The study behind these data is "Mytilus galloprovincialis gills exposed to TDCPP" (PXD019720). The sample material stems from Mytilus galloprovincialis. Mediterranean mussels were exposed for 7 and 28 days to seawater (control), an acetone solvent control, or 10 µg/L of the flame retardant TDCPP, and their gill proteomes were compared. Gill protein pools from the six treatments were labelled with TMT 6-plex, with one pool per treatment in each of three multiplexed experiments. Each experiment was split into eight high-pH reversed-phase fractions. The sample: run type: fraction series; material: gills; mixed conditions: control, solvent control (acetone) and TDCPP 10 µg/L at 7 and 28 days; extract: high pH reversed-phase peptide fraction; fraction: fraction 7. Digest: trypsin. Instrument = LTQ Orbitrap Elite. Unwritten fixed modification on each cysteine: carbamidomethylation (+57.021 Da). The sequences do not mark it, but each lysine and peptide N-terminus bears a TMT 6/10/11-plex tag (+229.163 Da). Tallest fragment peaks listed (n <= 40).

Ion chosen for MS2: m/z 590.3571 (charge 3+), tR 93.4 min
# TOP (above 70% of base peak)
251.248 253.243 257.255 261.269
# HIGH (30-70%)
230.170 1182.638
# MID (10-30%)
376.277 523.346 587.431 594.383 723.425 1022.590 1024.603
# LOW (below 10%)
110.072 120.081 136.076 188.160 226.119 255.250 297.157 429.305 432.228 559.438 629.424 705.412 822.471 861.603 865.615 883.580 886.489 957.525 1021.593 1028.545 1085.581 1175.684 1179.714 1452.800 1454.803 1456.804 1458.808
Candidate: KPGAAYEAFK
Posterior probability: 0.99
Not ruled out: none found
Mods: only the fixed ones; Elemental formula: C75[13C]12H136N15[15N]3O20; Cleavages seen: 8 of 9; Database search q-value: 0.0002; Source protein: Eukaryotic translation initiation factor 2 subunit 1 (MGAL_10B055447, A0A8B6DKW8); Protein positions: 143-152; Protein's organism: Mytilus galloprovincialis; Precursor neutral mass: 1768.049 Da
Fragment matches: 120.081 -> imm(F), 136.076 -> imm(Y), 226.119 -> internal-PGA, 230.170 -> intact tag, 297.157 -> internal-PGAA, 376.277 -> y1, 523.346 -> y2, 559.438 -> a1, 587.431 -> b1, 594.383 -> y3, 705.412 -> y4-H2O, 723.425 -> y4, 883.580 -> b5, 886.489 -> y5, 957.525 -> y6, 1085.581 -> y8, 1175.684 -> b7, 1182.638 -> y9